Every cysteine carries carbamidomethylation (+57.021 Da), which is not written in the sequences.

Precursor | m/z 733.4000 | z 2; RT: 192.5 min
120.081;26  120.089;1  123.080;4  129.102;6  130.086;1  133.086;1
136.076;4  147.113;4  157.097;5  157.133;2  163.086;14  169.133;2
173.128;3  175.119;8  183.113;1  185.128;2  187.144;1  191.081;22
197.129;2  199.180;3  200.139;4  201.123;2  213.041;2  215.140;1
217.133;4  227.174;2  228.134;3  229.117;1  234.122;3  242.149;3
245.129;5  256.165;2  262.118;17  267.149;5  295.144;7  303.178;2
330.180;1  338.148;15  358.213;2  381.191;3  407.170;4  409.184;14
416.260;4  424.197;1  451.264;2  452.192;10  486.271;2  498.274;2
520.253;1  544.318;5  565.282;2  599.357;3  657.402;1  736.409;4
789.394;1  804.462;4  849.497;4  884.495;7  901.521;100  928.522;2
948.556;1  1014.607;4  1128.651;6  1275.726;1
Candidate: [+43.0058]-FFNIPFLQLQR
Estimated confidence: 99%
Modified residues: carbamylation on the N-terminus; Formula: C71H104N18O16; Monoisotopic mass: 1464.7878 Da; Mass error: -1.6 ppm; Species: Homo sapiens; Measured neutral mass: 1464.785 Da; Order not shown by the fragments: none
Peak annotations: 120.081 Imm-F, 163.086 a1, 175.119 y1, 191.081 b1, 200.139 int NI-CO, 217.133 int PF-CO, 228.134 int NI, 234.122 int FN-CO, 242.149 int LQ, 245.129 int PF, 262.118 int FN, 303.178 y2, 338.148 b2, 358.213 int IPF, 416.260 y3, 424.197 a3, 451.264 y7(2+), 452.192 b3, 486.271 int PFLQ, 544.318 y4, 565.282 b4, 599.357 int PFLQL, 657.402 y5, 804.462 y6, 884.495 y7-NH3, 901.521 y7, 1014.607 y8, 1128.651 y9, 1275.726 y10

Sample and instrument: Sample source (organism): Homo sapiens. Sample conditions: run type: fraction series; strain: HEK293; material: cells; dose: 1 mg peptide; fraction: 04. Digestion of the proteins employed trypsin. Fragmented using HCD.